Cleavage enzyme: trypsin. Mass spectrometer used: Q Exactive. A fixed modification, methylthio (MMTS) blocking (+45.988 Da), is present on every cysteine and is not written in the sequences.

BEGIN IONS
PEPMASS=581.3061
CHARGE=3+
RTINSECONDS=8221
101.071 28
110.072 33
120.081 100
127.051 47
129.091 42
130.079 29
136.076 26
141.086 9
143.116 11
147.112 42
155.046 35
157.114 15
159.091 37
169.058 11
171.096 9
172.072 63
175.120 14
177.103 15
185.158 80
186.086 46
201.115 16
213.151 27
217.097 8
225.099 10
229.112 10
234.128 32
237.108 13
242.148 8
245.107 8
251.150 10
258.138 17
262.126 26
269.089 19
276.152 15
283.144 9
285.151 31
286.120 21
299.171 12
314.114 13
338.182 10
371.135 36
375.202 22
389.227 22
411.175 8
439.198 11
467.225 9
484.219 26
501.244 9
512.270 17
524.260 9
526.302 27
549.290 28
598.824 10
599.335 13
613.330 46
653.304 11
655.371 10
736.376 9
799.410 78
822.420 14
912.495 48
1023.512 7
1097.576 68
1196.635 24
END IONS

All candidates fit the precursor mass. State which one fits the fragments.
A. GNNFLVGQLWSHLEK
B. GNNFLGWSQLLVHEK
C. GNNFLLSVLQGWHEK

A; GNNFLVGQLWSHLEK.

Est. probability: 0.99
Fragment matches: imm F 120.081, y6 799.410, y9 1097.576, b2 172.072, y7 912.495, int(GQ) 186.086, y5 613.330, y1 147.112, imm W 159.091, b2-NH3 155.046, imm H 110.072, y9^2 549.290, imm Q 101.071, y4 526.302, y10 1196.635, int(NFL) 375.202, b3 286.120, b3-NH3 269.089, y8-NH3^2 512.270, y2 276.152, int(GQL) 299.171, y10^2 598.824, int(SH) 225.099, int(HL) 251.150, y11^2 655.371, int(SHL) 338.182, int(LWSH) 524.260, int(SHLE) 467.225, int(WSH) 411.175, int(QL) 242.148, y8-NH3 1023.512